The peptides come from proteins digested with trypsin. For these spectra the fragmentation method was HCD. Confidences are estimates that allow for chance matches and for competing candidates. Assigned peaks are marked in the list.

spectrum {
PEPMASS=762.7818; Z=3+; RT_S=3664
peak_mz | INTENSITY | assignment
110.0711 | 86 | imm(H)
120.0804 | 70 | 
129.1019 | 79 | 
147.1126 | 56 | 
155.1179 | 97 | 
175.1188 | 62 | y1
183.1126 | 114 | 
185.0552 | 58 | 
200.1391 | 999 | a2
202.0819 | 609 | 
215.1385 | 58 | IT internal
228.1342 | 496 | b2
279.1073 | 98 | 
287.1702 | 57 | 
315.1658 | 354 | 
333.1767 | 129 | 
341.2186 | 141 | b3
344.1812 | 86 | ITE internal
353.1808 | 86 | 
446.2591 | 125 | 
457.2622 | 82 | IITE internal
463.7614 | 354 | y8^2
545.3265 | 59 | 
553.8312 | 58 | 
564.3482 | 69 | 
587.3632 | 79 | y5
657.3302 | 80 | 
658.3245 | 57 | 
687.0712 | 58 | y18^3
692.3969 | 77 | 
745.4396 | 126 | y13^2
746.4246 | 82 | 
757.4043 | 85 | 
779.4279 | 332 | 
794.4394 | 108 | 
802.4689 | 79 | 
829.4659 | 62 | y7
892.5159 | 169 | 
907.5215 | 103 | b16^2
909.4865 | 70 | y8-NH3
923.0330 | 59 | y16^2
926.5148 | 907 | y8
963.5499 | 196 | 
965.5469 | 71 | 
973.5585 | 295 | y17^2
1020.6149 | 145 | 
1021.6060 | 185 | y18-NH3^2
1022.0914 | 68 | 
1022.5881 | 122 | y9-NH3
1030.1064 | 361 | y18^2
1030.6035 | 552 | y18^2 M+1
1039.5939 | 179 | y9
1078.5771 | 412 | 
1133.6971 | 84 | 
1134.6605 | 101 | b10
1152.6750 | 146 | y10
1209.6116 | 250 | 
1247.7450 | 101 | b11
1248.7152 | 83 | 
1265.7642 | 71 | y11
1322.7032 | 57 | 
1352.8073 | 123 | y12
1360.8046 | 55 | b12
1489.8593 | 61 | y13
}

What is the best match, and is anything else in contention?
NIITEIIHSILLPNQNGKLR
Match probability: 0.99
Lower-ranked matches: none found